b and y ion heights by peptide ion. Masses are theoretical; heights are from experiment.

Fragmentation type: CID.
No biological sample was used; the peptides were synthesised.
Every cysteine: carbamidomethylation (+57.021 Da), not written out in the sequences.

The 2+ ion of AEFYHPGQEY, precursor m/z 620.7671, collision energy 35
182.081	70	y1
201.087	260	b2
311.124	80	y2
348.155	300	b3
439.182	20	y3
465.709	80	b8^2
496.204	20	y4
511.219	250	b4
520.727	529	y8^2
530.230	639	b9^2
585.249	60	y9^2
593.257	719	y5
648.278	569	b5
730.315	929	y6
802.352	30	b7
893.379	480	y7
930.410	380	b8
1040.447	999	y8
1059.453	420	b9

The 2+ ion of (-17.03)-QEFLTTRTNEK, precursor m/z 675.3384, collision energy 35
241.082	20	b2
276.155	40	y2
374.701	20	y6^2
388.150	460	b3
390.198	40	y3
425.225	220	y7^2
430.219	10	b7^2
481.767	340	y8^2
491.246	160	y4
501.234	140	b4
537.764	60	b9^2
555.301	450	y9^2
602.282	420	b5
647.347	260	y5
703.330	170	b6
748.395	579	y6
849.442	999	y7
859.431	260	b7
960.479	130	b8
962.527	130	y8
1074.521	310	b9
1109.595	10	y9
1203.564	729	b10

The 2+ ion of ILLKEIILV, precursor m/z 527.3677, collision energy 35
227.175	190	b2
231.170	250	y2
340.259	40	b3
344.254	70	y3
412.286	120	b7^2
468.828	999	b8^2
470.826	20	y8^2
586.381	10	y5
597.397	40	b5
710.481	220	b6
714.476	60	y6
823.565	889	b7
827.560	350	y7
936.649	400	b8
940.644	20	y8

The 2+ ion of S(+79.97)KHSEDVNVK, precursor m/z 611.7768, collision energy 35
246.181	30	y2
287.663	10	y5^2
296.101	40	b2
360.224	30	y3
382.634	20	b6^2
395.701	10	y7^2
432.168	20	b7^2
433.160	30	b3
459.293	200	y4
464.230	400	y8^2
489.190	70	b8^2
520.192	30	b4
528.278	130	y9^2
538.724	50	b9^2
574.320	120	y5
649.234	30	b5
703.362	50	y6
764.261	80	b6
790.394	170	y7
863.329	30	b7
927.453	999	y8
977.372	30	b8
1076.441	60	b9

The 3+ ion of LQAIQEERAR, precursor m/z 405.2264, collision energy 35
242.150	100	b2
266.154	30	y4^2
313.187	20	b3
394.704	30	y6^2
451.246	50	y7^2
486.765	999	y8^2
550.794	80	y9^2

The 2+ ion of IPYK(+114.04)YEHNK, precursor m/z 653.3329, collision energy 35
211.144	70	b2
261.156	150	y2
264.132	10	y4^2
345.664	20	y5^2
374.207	110	b3
390.208	10	b5^2
398.215	120	y3
454.729	10	b6^2
523.259	130	b7^2
527.257	70	y4
548.265	190	y7^2
580.280	310	b8^2
596.791	999	y8^2
616.345	180	b4
690.321	180	y5
779.409	60	b5
908.451	110	b6
932.458	90	y6
1045.510	40	b7
1095.522	130	y7
1192.575	10	y8

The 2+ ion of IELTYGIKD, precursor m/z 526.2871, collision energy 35
216.626	20	y4^2
243.134	350	b2
262.140	130	y2
356.218	60	b3
375.224	10	y3
405.224	30	y7^2
432.245	130	y4
457.266	70	b4
459.768	110	b8^2
469.745	30	y8^2
595.309	160	y5
620.329	40	b5
677.350	40	b6
696.356	280	y6
790.435	220	b7
809.440	999	y7
918.529	30	b8
938.483	110	y8